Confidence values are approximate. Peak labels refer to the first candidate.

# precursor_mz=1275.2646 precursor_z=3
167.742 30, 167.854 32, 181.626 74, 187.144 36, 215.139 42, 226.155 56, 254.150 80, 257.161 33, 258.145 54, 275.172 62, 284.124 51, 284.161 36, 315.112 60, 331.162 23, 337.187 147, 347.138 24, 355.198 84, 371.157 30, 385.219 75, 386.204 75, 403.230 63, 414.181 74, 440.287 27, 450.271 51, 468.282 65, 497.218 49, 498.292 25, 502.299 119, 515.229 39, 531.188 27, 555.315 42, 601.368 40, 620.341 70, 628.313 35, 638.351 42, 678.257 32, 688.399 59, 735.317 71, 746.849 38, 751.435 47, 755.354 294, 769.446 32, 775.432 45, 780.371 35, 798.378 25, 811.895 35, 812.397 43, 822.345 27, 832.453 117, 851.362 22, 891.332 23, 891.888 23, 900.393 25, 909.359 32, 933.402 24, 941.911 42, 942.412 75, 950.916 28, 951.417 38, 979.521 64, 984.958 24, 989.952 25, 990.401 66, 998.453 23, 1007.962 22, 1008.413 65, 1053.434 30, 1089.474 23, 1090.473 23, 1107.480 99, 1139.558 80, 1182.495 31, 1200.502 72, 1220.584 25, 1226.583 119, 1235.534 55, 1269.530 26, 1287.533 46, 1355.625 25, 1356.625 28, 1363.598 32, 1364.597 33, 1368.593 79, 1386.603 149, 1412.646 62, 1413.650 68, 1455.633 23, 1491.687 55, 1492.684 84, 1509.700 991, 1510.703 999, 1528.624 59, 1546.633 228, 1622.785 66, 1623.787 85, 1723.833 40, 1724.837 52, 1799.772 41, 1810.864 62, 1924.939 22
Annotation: 275.172 [y2], 403.230 [y3], 502.299 [y4], 601.368 [y5], 688.399 [y6], 775.432 [y7], 832.453 [y8], 979.521 [y9], 1139.558 [y10], 1226.583 [y11], 1355.625 [y12], 1412.646 [y13], 1509.700 [y14], 755.354 [y14++], 1622.785 [y15], 811.895 [y15++], 1723.833 [y16], 1810.864 [y17], 331.162 [b3], 735.317 [b7], 822.345 [b8], 1053.434 [b11], 1200.502 [b12], 1287.533 [b13], 1386.603 [b14], 1546.633 [b15], 1799.772 [b18], 900.393 [b18++], 950.916 [b19++], 257.161 [y2-H2O], 258.145 [y2-NH3], 385.219 [y3-H2O], 386.204 [y3-NH3], 1491.687 [y14-H2O], 1492.684 [y14-NH3], 1182.495 [b12-H2O], 1269.530 [b13-H2O], 1368.593 [b14-H2O], 1528.624 [b15-H2O], 941.911 [b19-H2O++], 998.453 [b20-H2O++], 187.144 [internal TL-CO], 215.139 [internal TL], 254.150 [internal PGV], 284.124 [internal PGE], 315.112 [internal C[+57.0215]PG], 347.138 [internal SVC[+57.0215]], 355.198 [internal PGVT], 371.157 [internal PGES], 414.181 [internal VC[+57.0215]PG], 468.282 [internal PGVTL], 531.188 [internal PGESC[+57.0215]], 555.315 [internal PGVTLS], 678.257 [internal PGESC[+57.0215]F], 812.397 [y15++ iso1], 942.412 [b19-H2O++ iso1], 951.417 [b19++ iso1], 1356.625 [y12 iso1], 1413.650 [y13 iso1], 1510.703 [y14 iso1], 1623.787 [y15 iso1], 1724.837 [y16 iso1]
Suggested sequence: SKDSSTESSGSFSVC[+57.0215]PGVTLSTLPGESC[+57.0215]FGSSVVQQK
Confidence in the match: very high
Other contenders: none in contention
Mods: carbamidomethylation on C15 and carbamidomethylation on C28 | Chemical formula: C159H255N43O62S2 | Mass error: +4.1 ppm | Bonds covered: 26 of 36 | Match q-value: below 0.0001 | Neutral mass: 3822.772 Da | Stretches of unproven order: S1-D3, S4-E7, S9-S11, P16-V18, Q36-K37

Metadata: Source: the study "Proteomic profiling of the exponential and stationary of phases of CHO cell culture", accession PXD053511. The sample was taken from Cricetulus griseus. Sample conditions: strain: CHO-K1GS (non-antibody producing); material: cell pellet; medium: CD FortiCHO with 4 mM L-glutamine; treatment: cycloheximide before harvest; dose: 100 µg/ml for 5 min; time: 96 h (exponential phase). The sample was digested using trypsin. MS2 spectra: HCD, acquired on Orbitrap Eclipse.